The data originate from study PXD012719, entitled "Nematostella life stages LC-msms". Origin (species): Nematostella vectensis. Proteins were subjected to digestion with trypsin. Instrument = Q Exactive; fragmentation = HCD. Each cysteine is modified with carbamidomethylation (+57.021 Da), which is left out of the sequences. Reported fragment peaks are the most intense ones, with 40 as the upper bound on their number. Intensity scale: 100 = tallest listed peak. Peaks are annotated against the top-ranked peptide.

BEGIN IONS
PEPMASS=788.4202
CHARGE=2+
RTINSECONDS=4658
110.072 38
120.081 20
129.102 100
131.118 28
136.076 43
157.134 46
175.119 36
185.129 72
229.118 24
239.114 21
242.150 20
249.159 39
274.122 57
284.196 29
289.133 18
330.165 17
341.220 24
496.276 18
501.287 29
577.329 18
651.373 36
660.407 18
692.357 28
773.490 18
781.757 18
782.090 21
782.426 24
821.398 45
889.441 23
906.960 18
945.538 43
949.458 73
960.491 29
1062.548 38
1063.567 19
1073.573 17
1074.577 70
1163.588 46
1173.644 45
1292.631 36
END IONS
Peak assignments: y1 = 175.12 | y5 = 577.33 | y6 = 692.36 | y7 = 821.40 | y8 = 949.46 | y9 = 1062.55 | y10 = 1163.59 | y11 = 1292.63 | b2 = 185.13 | b3 = 284.20 | b5-H2O = 496.28 | a2 = 157.13 | VET internal = 330.17
Ranking:
#1 AIVETIQEDTTTVR 0.90
Formula: C66H114N18O26
Precursor mass error: +6.8 ppm
Share of listed intensity explained: 37%
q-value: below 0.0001
Protein's organism: Nematostella vectensis
Neutral mass: 1574.826 Da